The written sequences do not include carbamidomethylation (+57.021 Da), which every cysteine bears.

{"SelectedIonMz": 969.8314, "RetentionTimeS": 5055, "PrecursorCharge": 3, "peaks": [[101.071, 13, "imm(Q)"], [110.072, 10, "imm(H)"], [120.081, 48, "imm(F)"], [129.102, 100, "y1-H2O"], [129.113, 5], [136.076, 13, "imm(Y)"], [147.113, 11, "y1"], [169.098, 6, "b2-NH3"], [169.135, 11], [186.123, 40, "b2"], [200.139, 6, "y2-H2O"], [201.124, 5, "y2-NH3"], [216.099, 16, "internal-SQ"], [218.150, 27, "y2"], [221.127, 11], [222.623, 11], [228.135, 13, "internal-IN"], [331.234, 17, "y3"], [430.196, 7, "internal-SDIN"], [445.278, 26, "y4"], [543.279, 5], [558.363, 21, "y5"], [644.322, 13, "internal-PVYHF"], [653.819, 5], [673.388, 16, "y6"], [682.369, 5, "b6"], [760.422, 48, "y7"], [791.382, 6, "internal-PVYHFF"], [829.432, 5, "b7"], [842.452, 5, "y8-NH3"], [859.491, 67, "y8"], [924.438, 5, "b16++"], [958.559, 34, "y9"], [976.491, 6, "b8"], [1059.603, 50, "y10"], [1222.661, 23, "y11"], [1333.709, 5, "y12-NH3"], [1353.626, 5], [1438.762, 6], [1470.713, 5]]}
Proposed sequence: GKPVYHFFGTSTFSQYTVVSDINLAK picked at isotope +1 [fairly confident, 90%]
Modifications: none
Formula: C136H200N32O39
Calculated mass: 2905.4650 Da
Backbone bonds with an ion: 15 of 25
Neutral mass: 2906.472 Da (M+1 peak)
Stretches of unproven order: G1-K2, P3-H6, G9-Q15

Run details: Organism(s): Homo sapiens. Digest: trypsin. Precursor fragmentation: HCD.